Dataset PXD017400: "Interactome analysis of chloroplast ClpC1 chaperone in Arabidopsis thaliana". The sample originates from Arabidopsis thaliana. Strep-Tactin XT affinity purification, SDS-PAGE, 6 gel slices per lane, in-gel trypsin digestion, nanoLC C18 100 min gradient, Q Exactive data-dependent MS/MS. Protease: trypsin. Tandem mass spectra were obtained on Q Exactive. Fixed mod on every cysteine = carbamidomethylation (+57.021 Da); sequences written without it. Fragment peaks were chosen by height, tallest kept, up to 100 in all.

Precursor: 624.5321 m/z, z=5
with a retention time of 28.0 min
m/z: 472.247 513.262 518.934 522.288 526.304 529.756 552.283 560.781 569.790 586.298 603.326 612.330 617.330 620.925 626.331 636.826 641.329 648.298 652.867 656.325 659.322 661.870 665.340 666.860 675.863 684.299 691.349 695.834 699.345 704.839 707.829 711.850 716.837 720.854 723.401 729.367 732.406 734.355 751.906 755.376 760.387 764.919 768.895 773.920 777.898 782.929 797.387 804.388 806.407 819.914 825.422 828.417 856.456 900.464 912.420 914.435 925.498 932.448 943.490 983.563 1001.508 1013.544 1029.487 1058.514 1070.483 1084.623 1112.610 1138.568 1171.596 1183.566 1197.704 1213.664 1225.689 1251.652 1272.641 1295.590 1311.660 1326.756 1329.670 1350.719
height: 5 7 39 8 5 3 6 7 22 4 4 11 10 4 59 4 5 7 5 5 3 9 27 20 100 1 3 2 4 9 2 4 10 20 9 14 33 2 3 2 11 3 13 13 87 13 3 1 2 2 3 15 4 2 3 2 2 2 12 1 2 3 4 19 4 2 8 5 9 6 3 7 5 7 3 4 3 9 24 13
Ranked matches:
1) HTEALFGRPEIVITPQGTIDSSKDEHIK [99%]
Modified residues: none | Calculated mass: 3117.6095 Da | Intensity explained: 79% | Backbone bonds with an ion: 16 of 27 | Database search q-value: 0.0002 | Observed mass: 3117.624 Da | Residues whose order the peaks leave open: H1-L5, G7-E10, S22-K23, E25-K28
Matched peaks:
b12 2+	675.863
y14 2+	777.898
b11 2+	626.331
y14 3+	518.934
b13 2+	732.406
y12 2+	665.340
y12	1329.670
b10 2+	569.790
b12-H2O 2+	666.860
y13-NH3 2+	720.854
y9	1058.514
y15 2+	828.417
y13 2+	729.367
b14 2+	782.929
b12	1350.719
y14-H2O 2+	768.895
b14-H2O 2+	773.920
y8	943.490
b11-H2O 2+	617.330
b13-H2O 2+	723.401
y10	1171.596
b14 3+	522.288
b11	1251.652
b10-H2O 2+	560.781
b5	552.283
y8 2+	472.247
b10	1138.568
y12-H2O 2+	656.325
y5	641.329
y4	526.304
precursor-H2O 5+	620.925
y11 2+	636.826
y7	856.456
y10 2+	586.298
b6	699.345
y11	1272.641
y12-H2O	1311.660
y9 2+	529.756
y15-NH3 2+	819.914
y17-H2O 2+	925.498